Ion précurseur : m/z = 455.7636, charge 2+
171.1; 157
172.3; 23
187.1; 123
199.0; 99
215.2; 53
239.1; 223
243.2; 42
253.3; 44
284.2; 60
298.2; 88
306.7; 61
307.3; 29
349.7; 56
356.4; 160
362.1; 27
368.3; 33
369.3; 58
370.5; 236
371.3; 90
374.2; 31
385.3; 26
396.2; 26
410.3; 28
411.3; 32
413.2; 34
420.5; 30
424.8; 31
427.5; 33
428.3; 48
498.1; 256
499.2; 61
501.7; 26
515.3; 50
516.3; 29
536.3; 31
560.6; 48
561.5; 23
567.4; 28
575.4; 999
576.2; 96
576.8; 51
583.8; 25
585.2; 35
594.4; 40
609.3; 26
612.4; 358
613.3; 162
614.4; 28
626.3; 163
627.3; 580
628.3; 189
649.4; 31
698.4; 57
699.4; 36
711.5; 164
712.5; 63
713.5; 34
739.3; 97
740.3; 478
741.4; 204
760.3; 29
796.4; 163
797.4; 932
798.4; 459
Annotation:
* 369.3 = y3 +FAK(+4)
* 498.1 = y4 +E
* 627.3 = y5 +E
* 740.3 = y6 +I
* 797.4 = y7 +G
* 171.1 = b2 +IG
* 284.2 = b3 +I
* 413.2 = b4 +E
* 760.3 = b7 +EFA
* 609.3 = y5-H2O
* 499.2 = y4 iso1
* 628.3 = y5 iso1
* 741.4 = y6 iso1
* 798.4 = y7 iso1
Proposed sequence: IGIEEFAK(+4) - probable
Mods: a SILAC label on K8 | Monoisotopic mass: 909.5109 Da | Error: +1.9 ppm | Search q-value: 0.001 | Measured neutral mass: 909.513 Da | Order not fixed by the main ion series: F6-A7

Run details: Derived from Homo sapiens. SILAC-labelled (light/medium/heavy) RPE-1 cells lysed in NP40 buffer; GFP nanotrap immunoisolation; pooled beads eluted in LDS buffer; SDS-PAGE separation; LC-MS/MS on LTQ Orbitrap Velos. Recorded for this sample: strain: RPE-1; material: cell lysate; extract: GFP nanotrap immunoprecipitation; silac channels: GFP (light), GFP-SNX3 (medium), GFP-SNX12 (heavy). Protease: trypsin. MS2 spectra: CID, acquired on LTQ Orbitrap Velos. Fragment tolerance: 0.5 m/z.